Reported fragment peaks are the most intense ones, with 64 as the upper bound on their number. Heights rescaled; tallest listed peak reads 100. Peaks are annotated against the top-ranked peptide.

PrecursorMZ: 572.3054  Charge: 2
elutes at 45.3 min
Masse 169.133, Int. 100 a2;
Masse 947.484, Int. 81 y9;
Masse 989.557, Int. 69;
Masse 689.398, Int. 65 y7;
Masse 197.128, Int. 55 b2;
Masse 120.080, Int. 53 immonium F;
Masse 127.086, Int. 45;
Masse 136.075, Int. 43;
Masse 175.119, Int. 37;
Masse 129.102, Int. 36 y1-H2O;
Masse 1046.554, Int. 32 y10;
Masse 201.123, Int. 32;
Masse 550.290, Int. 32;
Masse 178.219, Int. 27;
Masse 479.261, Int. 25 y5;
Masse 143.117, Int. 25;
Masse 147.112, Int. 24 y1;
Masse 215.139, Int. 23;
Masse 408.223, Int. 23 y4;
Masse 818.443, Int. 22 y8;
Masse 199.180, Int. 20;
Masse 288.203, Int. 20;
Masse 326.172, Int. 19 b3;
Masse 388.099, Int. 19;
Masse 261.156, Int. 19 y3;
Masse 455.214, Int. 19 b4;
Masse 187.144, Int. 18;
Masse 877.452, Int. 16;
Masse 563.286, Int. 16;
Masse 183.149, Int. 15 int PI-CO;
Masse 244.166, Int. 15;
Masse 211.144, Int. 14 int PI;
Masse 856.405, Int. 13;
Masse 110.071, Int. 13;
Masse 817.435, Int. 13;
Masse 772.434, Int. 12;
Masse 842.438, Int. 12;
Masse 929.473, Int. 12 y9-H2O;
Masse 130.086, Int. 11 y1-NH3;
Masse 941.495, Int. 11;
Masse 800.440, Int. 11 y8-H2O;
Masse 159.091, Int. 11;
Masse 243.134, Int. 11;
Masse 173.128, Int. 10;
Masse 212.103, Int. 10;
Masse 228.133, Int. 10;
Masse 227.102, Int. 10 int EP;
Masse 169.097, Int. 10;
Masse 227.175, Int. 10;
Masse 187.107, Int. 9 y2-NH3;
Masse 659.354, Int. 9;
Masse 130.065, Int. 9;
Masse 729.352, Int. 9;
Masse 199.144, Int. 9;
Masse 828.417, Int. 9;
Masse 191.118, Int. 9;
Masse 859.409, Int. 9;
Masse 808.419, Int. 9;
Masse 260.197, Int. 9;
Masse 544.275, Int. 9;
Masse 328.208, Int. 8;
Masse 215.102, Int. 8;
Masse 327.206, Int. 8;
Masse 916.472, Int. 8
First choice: PVEEPIAFGGK (secure, 99%)
PTMs: none | Elemental formula: C53H82N12O16 | Calculated monoisotopic mass: 1142.5972 Da | Share of listed intensity explained: 48% | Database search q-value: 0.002 | Organism: Homo sapiens | Specificity: one end was not made by the enzyme

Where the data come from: Source species: Homo sapiens. Recorded for this sample: strain: HEK-293T; material: cells; genotype: Flag-CDK4 overexpression; treatment: anti-Flag immunoprecipitation; time: 48 h after transfection; extract: Flag M2-agarose pull-down, SDS-PAGE. The proteins were cleaved with trypsin. Spectra were acquired by HCD fragmentation; the instrument was Orbitrap Fusion Lumos.